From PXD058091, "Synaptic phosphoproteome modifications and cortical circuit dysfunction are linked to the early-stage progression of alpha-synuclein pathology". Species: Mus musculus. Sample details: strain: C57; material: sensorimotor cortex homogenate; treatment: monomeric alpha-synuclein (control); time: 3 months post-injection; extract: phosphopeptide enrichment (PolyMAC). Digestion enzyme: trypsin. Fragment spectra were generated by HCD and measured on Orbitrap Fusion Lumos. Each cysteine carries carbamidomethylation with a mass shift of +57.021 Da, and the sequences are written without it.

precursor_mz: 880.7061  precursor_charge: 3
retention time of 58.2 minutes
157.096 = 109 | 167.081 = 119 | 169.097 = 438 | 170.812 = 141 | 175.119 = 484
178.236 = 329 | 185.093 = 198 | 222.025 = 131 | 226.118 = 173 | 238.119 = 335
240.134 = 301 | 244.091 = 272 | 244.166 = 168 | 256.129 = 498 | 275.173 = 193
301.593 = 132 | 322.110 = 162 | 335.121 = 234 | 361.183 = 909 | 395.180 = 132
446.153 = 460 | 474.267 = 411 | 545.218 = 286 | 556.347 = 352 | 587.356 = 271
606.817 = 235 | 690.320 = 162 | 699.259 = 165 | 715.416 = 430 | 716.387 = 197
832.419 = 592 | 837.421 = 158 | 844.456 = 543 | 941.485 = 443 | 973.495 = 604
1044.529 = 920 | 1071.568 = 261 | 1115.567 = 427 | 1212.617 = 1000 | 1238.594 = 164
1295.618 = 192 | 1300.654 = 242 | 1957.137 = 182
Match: DSDQVAQSDGEES[Phospho]PAAEEQLLGER
Match confidence: fair
Not ruled out: DSDQVAQS[Phospho]DGEESPAAEEQLLGER (speculative)
From protein: Protein transport protein Sec31A (Sec31a, Q3UPL0) | Protein's organism: Mus musculus | Observed mass: 2639.096 Da
Fragment assignments under the best match:
y(11): 1212.617
y(9): 1044.529
y(3): 361.183
y(8): 973.495
y(7): 844.456
y(1): 175.119
b(4): 446.153
internal PA: 169.097
y(6): 715.416
y(10): 1115.567
y(4): 474.267
internal PAA: 240.134
b(5): 545.218
internal DQ: 244.091
y(5): 587.356
y(11) 2+: 606.817
y(12) 2+: 690.320